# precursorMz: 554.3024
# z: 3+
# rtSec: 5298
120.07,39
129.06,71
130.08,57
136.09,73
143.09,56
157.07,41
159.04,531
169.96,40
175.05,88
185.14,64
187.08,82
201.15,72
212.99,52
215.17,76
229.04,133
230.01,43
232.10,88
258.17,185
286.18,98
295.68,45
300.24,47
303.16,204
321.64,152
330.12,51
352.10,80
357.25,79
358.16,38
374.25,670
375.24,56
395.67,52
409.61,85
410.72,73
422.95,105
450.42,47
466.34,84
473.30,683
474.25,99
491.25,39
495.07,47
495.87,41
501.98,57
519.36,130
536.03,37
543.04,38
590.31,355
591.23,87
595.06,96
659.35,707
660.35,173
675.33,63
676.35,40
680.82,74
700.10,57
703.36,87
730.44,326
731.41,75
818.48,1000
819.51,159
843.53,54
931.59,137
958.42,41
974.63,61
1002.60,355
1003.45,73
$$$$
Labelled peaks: 175.05: y1 | 232.10: y2 | 303.16: y3 | 374.25: y4 | 473.30: y5 | 659.35: y6 | 730.44: y7 | 843.53: y8 | 519.36: b5 | 590.31: b6 | 295.68: b6^2 | 703.36: b7 | 352.10: b7^2 | 818.48: b8 | 409.61: b8^2 | 931.59: b9 | 466.34: b9^2 | 1002.60: b10 | 501.98: b10^2 | 595.06: b11^2 | 215.17: y2-17 | 357.25: y4-17 | 129.06: a1 | 491.25: a5 | 286.18: b2-18 or y3-17 | 120.07: Imm-F | 159.04: Imm-W | 375.24: y4+i | 474.25: y5+i | 591.23: b6+i | 660.35: y6+i | 731.41: y7+i | 819.51: b8+i | 1003.45: b10+i
Likeliest peptide: RFGSAALDLAWVAAGR
Est. probability: 0.99
Molecular formula: C75H117N23O20
Monoisotopic mass: 1659.8845 Da
Share of listed intensity explained: 78%
Bond coverage: 11 of 15
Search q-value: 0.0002
Neutral mass: 1659.885 Da
Order taken from the database: R1-A5

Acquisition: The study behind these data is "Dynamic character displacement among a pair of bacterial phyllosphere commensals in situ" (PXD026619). The study's record names Rhizobium sp. Leaf68 and Sphingomonas sp. Leaf257. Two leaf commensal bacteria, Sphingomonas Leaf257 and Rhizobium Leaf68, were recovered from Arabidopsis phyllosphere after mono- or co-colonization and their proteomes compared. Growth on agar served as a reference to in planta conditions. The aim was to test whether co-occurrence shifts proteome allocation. Protease used: trypsin. The spectra come from Orbitrap Fusion, and fragmentation was by HCD. Expect fragment mass errors of up to 0.5 m/z.